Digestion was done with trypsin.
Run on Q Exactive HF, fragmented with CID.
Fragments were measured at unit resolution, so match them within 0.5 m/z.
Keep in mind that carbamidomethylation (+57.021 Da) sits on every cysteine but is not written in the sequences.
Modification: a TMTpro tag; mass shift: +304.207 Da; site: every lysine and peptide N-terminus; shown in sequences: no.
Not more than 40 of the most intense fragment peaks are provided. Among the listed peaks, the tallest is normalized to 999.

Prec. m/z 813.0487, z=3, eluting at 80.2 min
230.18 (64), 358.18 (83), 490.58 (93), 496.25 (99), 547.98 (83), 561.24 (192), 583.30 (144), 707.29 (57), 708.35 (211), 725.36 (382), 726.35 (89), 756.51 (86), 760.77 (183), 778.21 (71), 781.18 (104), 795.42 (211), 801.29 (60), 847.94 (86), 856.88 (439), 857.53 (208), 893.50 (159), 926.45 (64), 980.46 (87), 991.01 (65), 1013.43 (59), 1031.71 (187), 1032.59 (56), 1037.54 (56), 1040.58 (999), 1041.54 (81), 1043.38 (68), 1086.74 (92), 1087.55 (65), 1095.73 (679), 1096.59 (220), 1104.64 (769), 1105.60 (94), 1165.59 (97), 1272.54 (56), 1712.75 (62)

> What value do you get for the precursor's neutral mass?
Neutral mass = 3 × (m/z − 1.00728) = 2436.124 Da.

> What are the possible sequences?
NAAFGQSGGAGSDSNSPGNVQPN (confident)

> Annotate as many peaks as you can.
- 230.18: y2
- 358.18: y3
- 547.98: b9^2
- 561.24: b3
- 583.30: b10^2
- 707.29: y7-18
- 708.35: b4 or y7-17
- 725.36: y7
- 726.35: y7 iso1
- 756.51: b14^2
- 795.42: y8-17
- 847.94: b16-18^2
- 856.88: b16^2
- 893.50: b6
- 926.45: y9
- 980.46: b7
- 991.01: b19^2
- 1013.43: y10
- 1031.71: b20-18^2
- 1037.54: b8
- 1040.58: b20^2
- 1095.73: b21-18^2
- 1104.64: b21^2
- 1165.59: b10
- 1272.54: y13
- 1712.75: b16

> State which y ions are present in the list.
y2, y3, y7, y9, y10 and y13.

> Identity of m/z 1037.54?
Ion b8 is the peak at m/z 1037.54: the first 8 residues (NAAFGQSG), charge 1+.